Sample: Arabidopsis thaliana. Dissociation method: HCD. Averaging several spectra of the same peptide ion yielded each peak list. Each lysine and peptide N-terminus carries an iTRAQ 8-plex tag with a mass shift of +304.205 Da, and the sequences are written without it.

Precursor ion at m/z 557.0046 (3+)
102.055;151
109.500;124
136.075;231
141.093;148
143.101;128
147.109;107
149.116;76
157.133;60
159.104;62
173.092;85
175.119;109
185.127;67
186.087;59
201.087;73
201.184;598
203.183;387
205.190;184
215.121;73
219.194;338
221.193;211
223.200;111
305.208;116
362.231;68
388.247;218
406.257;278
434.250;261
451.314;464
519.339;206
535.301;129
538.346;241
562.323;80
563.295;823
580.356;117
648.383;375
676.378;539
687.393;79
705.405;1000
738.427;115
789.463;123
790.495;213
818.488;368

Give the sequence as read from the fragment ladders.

Neutral precursor mass: 1667.992 Da, from m/z 557.0046 at charge 3+.

y series, C-terminal end first, starting from the mass of water plus a proton (19.018):
y1 451.314: +432.296 = K(+304.21)
y2 538.346: +87.032 = S
y4 738.427: +200.081 = a gap (could be A + E, or C + P, in either order)
Subtracting the last y ion from MH+: 930.57 = an unread stretch

b ladder as read from the N-terminus, with a proton (1.007) as the base:
b1 406.257: +405.250 = T with the terminal +304.21
b2 519.339: +113.082 = L/I
b3 648.383: +129.044 = E
b4 705.405: +57.022 = G
b5 818.488: +113.083 = L/I

The complement of y 738.427 lies 113.09 from b 818.488: L/I

Combined: TLEGLL{200.081}SK. These steps give only the mass of each gap. Any L could be I.

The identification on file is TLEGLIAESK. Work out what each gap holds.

200.081 Da is AE, whose residues add up to 200.080.
The peptide's calculated mass is 1667.992 Da.

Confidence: confident
Identified fragments: 705.405 b4, 451.314 y1, 648.383 b3, 818.488 b5, 406.257 b1, 538.346 y2, 790.495 a5, 519.339 b2, 102.055 imm(E), 305.208 whole tag, 738.427 y4, 687.393 b4-H2O